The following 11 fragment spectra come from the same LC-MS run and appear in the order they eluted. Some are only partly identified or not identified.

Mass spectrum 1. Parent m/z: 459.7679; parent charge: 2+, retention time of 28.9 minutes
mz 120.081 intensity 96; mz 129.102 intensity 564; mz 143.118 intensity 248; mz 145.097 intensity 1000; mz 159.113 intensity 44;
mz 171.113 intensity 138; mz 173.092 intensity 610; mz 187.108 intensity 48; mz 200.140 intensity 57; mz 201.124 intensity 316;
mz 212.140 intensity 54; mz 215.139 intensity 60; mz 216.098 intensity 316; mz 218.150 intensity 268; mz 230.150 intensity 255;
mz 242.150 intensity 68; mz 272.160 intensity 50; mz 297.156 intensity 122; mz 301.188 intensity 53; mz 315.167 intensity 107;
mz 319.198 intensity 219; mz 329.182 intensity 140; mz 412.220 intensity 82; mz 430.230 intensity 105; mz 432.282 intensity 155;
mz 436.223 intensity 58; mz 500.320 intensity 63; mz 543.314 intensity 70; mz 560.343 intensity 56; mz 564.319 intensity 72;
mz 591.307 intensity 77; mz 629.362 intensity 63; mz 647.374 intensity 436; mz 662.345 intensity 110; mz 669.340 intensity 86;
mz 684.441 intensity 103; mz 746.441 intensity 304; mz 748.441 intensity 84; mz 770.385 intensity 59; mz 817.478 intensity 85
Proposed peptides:
  TAVSQLTKA (99%)
Precursor mass error: +3.3 ppm
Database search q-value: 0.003
Fragment annotation: 143.118: AV-CO internal, 145.097: a2, 159.113: VS-CO internal, 171.113: AV internal, 173.092: b2, 187.108: VS internal, 200.140: y2-H2O, 201.124: y2-NH3, 212.140: TK-H2O internal, 215.139: LT internal, 216.098: SQ internal, 218.150: y2, 230.150: TK internal, 242.150: QL internal, 272.160: b3, 297.156: VSQ-H2O internal, 301.188: y3-H2O, 315.167: VSQ internal, 319.198: y3, 329.182: SQL internal, 430.230: SQLT internal, 432.282: y4, 543.314: y5-NH3, 560.343: y5, 629.362: y6-H2O, 647.374: y6, 746.441: y7, 817.478: y8

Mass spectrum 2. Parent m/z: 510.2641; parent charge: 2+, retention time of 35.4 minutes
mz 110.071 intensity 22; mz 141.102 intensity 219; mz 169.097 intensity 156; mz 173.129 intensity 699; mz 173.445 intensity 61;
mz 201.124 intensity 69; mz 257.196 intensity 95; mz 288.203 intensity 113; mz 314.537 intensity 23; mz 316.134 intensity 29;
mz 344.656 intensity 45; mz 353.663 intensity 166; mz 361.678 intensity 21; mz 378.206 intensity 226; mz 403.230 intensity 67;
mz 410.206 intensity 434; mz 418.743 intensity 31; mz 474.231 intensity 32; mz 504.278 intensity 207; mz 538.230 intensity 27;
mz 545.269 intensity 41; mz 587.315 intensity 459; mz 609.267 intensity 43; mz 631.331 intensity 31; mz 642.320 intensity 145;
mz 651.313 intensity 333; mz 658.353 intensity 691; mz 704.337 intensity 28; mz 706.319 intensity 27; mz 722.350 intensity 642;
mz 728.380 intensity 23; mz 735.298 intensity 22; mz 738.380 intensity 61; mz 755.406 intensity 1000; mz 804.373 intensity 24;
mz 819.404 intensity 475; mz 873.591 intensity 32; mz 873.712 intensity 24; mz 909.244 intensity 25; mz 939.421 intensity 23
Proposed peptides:
  SLPAM[+15.9949]TDRL (99%)
Precursor mass error: +1.9 ppm
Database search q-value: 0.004
Fragment annotation: 141.102: PA-CO internal, 169.097: PA internal, 173.129: a2, 201.124: b2, 288.203: y2, 316.134: PAM[+15.9949] internal, 361.678: y6(2+), 378.206: y7-CH4SO(2+), 403.230: y3, 410.206: y7(2+), 504.278: y4, 587.315: y5-CH4SO, 651.313: y5, 658.353: y6-CH4SO, 704.337: y6-H2O, 722.350: y6, 755.406: y7-CH4SO, 819.404: y7

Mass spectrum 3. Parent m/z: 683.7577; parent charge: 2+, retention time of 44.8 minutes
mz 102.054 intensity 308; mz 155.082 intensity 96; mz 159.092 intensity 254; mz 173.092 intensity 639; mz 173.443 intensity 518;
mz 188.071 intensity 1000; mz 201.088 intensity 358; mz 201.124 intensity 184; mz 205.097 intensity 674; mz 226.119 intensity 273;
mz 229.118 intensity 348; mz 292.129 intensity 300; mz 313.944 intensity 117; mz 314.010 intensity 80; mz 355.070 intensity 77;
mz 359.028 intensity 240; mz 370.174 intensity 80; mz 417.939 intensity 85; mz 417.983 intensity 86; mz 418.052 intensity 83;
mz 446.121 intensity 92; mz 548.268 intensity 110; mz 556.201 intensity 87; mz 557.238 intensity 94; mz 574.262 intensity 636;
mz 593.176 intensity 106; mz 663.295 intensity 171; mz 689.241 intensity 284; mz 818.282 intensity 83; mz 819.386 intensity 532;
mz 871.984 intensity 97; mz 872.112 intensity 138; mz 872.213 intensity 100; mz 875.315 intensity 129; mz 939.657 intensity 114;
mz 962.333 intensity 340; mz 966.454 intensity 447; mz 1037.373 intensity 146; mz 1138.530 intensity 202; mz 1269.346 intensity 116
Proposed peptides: not identified

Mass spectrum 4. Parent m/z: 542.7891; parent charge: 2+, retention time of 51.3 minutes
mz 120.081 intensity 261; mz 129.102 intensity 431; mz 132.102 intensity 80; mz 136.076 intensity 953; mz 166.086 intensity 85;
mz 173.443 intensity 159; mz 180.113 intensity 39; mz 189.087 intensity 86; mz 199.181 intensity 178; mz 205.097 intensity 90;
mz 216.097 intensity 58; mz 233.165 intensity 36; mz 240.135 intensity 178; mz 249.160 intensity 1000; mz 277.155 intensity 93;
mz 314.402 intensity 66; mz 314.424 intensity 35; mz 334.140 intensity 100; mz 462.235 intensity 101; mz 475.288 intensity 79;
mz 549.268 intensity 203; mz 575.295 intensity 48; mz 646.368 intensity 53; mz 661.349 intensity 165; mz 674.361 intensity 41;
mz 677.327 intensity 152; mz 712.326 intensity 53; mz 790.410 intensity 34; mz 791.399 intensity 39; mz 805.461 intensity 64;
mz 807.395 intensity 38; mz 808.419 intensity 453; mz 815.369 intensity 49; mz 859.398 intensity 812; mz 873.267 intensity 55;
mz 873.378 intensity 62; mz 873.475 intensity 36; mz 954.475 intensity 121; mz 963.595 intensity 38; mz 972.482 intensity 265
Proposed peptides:
  YIFGEKSQL (90%)
Precursor mass error: +3.3 ppm
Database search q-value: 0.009
Fragment annotation: 120.081: Imm-F, 132.102: y1, 136.076: Imm-Y, 205.097: FG internal, 216.097: SQ internal, 249.160: a2, 277.155: b2, 334.140: FGE internal, 462.235: FGEK internal, 475.288: y4, 661.349: y6, 790.410: y7-H2O, 791.399: y7-NH3, 807.395: b7-H2O, 808.419: y7

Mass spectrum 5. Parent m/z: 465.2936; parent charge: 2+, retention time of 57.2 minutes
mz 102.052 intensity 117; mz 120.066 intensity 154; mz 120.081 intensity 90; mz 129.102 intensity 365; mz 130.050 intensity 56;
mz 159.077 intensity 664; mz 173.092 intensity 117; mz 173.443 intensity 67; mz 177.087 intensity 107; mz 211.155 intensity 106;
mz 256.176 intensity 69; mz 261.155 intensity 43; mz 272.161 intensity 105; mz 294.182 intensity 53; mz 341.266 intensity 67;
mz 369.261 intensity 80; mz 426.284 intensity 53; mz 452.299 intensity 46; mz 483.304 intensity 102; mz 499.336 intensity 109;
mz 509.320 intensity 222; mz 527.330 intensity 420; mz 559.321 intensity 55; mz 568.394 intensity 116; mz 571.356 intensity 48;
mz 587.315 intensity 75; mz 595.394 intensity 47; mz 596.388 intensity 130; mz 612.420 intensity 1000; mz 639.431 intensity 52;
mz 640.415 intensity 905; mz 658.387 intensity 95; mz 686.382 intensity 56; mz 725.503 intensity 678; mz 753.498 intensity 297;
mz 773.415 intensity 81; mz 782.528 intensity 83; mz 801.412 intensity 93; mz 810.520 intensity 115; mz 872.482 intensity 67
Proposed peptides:
  RVIGTLLGT (98%)
Precursor mass error: +2.2 ppm
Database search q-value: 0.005
Fragment annotation: 120.066: y1, 159.077: y2-H2O, 177.087: y2, 256.176: b2, 272.161: y3-H2O, 341.266: a3, 369.261: b3, 426.284: b4, 499.336: a5, 509.320: b5-H2O, 527.330: b5, 612.420: a6, 640.415: b6, 725.503: a7, 753.498: b7, 782.528: a8, 810.520: b8

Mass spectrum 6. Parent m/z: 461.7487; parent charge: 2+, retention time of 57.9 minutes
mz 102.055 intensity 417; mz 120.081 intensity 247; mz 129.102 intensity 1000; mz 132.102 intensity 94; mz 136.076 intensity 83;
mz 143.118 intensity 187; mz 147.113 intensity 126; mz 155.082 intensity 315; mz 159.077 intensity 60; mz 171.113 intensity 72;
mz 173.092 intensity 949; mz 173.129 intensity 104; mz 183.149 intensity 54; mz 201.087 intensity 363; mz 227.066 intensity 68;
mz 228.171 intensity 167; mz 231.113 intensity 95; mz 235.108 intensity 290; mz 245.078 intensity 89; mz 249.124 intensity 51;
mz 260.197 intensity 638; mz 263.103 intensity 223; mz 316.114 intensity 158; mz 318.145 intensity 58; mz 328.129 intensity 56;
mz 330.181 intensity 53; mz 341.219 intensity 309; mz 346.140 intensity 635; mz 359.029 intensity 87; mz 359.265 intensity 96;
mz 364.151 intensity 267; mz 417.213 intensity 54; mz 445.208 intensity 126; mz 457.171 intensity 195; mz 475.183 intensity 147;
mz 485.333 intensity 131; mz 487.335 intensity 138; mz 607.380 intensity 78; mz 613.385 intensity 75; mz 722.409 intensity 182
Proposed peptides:
  AEDFTVKI (80%)
Fragment annotation: 102.055: Imm-E, 120.081: Imm-F, 132.102: y1, 173.092: a2, 201.087: b2, 260.197: y2, 316.114: b3, 346.140: DFT-H2O internal, 359.265: y3, 364.151: DFT internal, 607.380: y5, 722.409: y6

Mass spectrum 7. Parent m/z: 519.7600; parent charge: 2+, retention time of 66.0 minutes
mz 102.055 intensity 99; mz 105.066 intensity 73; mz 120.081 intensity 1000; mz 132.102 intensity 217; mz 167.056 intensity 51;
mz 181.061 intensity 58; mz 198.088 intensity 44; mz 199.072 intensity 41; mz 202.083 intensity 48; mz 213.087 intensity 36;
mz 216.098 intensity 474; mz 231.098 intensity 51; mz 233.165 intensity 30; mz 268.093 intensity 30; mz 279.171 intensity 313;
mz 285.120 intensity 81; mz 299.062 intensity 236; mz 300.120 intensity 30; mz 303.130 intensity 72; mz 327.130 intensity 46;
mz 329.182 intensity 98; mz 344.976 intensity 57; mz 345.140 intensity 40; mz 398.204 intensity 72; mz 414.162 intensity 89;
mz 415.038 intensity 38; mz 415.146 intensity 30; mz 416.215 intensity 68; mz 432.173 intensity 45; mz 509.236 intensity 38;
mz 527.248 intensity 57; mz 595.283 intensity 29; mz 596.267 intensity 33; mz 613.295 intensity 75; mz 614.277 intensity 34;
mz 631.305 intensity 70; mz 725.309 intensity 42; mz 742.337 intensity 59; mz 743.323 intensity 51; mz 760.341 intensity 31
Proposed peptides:
  SQISNTEFL (95%)
Precursor mass error: +2.4 ppm
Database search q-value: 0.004
Fragment annotation: 102.055: Imm-E, 120.081: Imm-F, 132.102: y1, 198.088: b2-H2O, 199.072: b2-NH3, 202.083: SN internal, 213.087: TE-H2O internal, 216.098: b2, 231.098: TE internal, 279.171: y2, 285.120: SNT-H2O internal, 303.130: SNT internal, 327.130: NTE-H2O internal, 329.182: b3, 345.140: NTE internal, 398.204: b4-H2O, 416.215: b4, 432.173: SNTE internal, 613.295: b6-H2O, 614.277: b6-NH3, 631.305: b6, 742.337: b7-H2O, 743.323: b7-NH3, 760.341: b7

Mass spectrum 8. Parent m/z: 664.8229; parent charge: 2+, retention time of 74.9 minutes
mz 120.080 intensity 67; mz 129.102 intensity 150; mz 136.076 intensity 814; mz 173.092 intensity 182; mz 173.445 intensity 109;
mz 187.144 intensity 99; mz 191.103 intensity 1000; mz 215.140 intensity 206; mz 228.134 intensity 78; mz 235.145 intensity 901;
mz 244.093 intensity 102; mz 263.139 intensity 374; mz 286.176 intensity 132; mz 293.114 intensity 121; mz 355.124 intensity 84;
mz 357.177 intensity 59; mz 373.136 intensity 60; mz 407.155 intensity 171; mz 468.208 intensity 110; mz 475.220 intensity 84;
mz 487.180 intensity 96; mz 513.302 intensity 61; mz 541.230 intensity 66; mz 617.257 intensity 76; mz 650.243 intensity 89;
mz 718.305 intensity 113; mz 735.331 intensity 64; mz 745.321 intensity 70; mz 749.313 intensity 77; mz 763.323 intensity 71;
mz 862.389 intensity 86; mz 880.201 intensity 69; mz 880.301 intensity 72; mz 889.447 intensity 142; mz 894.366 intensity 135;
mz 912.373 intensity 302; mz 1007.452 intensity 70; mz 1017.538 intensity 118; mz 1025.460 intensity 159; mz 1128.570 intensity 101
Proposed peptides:
  YVYDQEGGLLTA (90%)
Precursor mass error: +1.2 ppm
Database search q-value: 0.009
Fragment annotation: 136.076: Imm-Y, 173.092: y2-H2O, 187.144: LT-CO internal, 191.103: y2, 215.140: LT internal, 228.134: GGL internal, 235.145: a2, 244.093: DQ internal, 263.139: b2, 286.176: y3-H2O, 355.124: DQE-H2O internal, 357.177: EGGL internal, 373.136: DQE internal, 407.155: YDQ internal, 513.302: y6-H2O, 541.230: b4, 894.366: b8-H2O, 912.373: b8, 1007.452: b9-H2O, 1025.460: b9

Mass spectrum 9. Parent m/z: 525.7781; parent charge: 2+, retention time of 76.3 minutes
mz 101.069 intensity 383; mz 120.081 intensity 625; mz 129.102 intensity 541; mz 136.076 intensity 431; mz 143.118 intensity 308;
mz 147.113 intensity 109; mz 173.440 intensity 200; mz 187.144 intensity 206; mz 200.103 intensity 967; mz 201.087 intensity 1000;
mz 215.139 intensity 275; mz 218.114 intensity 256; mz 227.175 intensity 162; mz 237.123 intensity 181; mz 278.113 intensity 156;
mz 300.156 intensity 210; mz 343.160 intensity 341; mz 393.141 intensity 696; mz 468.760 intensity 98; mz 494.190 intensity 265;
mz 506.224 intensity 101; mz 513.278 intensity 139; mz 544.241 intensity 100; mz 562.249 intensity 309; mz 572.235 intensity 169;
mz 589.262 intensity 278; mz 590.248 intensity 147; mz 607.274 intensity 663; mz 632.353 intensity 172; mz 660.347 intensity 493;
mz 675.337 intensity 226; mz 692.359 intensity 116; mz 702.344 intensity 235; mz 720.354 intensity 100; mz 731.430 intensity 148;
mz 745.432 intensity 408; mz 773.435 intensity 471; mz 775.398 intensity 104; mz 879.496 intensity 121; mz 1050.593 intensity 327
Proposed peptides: none found

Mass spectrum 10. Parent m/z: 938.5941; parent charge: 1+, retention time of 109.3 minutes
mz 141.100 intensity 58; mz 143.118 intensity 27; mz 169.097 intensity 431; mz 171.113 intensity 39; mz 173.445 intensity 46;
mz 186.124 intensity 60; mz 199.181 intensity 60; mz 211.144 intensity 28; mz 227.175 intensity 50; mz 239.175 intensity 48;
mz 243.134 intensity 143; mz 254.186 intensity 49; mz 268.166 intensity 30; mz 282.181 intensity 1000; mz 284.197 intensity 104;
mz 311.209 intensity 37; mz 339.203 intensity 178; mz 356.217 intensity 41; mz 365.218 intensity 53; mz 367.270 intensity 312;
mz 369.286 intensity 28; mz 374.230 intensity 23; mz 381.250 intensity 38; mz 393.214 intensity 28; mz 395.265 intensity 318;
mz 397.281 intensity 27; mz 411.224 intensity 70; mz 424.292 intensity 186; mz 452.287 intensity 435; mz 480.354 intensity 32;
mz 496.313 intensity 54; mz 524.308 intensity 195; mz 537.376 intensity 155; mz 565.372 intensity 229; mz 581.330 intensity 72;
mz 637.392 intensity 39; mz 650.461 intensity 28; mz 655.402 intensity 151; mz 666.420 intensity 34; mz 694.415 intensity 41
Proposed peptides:
  GIIPALIEL (90%)
Precursor mass error: +2.1 ppm
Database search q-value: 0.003
Fragment annotation: 143.118: a2, 171.113: b2, 243.134: y2-H2O, 282.181: IPA internal, 284.197: b3, 356.217: y3-H2O, 374.230: y3, 381.250: b4, 395.265: IIPA internal, 424.292: a5, 452.287: b5, 524.308: PALIE internal, 537.376: a6, 565.372: b6, 637.392: y6-H2O, 655.402: y6

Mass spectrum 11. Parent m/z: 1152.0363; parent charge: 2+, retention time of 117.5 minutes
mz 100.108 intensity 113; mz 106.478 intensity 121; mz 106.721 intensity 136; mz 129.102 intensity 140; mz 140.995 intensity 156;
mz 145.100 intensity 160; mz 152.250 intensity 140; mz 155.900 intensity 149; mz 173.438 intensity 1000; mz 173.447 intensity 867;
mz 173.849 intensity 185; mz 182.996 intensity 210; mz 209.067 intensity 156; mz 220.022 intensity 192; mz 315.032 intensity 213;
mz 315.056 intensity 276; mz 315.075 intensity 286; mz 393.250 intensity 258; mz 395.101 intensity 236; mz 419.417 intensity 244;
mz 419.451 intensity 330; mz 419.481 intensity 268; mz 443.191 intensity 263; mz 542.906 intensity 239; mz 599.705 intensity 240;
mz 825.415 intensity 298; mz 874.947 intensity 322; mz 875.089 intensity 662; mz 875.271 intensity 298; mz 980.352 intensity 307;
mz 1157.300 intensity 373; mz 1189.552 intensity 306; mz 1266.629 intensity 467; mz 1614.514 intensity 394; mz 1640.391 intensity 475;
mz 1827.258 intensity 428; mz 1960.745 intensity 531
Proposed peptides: no reliable match

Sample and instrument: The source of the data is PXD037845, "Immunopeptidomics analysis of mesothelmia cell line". The origin of the sample is Homo sapiens. Sample preparation did not include digestion with a protease. Instrument: Orbitrap Fusion.